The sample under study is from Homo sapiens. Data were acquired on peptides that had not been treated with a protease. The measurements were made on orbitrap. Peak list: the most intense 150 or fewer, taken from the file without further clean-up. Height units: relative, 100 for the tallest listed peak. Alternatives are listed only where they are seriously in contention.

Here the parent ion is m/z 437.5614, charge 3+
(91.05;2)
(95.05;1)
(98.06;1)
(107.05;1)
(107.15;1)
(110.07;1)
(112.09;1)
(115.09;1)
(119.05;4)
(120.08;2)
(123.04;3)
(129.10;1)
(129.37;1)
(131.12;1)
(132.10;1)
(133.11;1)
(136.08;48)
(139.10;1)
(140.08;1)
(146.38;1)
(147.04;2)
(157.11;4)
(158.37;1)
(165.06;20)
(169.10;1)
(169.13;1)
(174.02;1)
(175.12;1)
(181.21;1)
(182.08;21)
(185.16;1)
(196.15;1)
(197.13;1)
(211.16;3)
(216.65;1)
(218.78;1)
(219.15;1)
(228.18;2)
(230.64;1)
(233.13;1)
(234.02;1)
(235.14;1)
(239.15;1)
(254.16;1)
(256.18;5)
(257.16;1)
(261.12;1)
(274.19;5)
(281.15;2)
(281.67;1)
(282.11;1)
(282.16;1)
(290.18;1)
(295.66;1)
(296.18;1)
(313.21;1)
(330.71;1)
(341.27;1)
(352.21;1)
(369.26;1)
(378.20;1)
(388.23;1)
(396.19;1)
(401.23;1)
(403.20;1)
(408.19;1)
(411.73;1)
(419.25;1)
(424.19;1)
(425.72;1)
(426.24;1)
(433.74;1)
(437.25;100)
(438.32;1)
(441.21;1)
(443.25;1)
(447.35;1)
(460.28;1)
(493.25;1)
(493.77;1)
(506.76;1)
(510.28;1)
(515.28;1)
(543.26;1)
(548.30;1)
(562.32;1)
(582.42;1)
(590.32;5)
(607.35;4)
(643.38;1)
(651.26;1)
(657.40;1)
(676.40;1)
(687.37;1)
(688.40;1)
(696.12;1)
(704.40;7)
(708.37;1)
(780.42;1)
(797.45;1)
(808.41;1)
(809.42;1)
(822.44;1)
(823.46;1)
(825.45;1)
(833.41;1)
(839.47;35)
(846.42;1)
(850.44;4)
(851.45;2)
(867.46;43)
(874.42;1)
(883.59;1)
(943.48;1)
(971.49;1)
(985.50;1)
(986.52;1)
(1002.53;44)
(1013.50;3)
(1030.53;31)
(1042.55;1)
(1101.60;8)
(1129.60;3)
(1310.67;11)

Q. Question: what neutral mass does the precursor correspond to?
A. First m/z − 1.00728, then × 3: 1309.662 Da.

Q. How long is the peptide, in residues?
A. A total of 9 residues.

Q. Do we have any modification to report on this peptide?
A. No, there is none to report.

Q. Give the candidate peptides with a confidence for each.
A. RRFFPYYVY 99%

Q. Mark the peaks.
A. 112.09: Imm-R-17, 120.08: Imm-F, 136.08: Imm-Y, 157.11: b2^2+, 182.08: y1, 230.64: b3^2+, 233.13: PY-28 internal, 261.12: PY internal, 281.15: y2, 295.66: b4-17^2+, 296.18: b2-17, 313.21: b2, 408.19: FPY internal, 425.72: b6-17^2+, 443.25: b3-17, 460.28: b3, 506.76: b7-18^2+, 548.30: RFFP internal, 590.32: b4-17, 607.35: b4, 676.40: a5, 687.37: b5-17, 704.40: b5, 839.47: a6, 850.44: b6-17, 867.46: b6, 1002.53: a7, 1013.50: b7-17, 1030.53: b7, 1101.60: a8, 1129.60: b8, 1310.67: precursor

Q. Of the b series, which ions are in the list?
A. b2, b3, b4, b5, b6, b7 and b8.

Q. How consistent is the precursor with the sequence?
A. From the calculated m/z, 437.5609, an error of +1.2 ppm follows.

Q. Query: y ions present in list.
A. y1 and y2.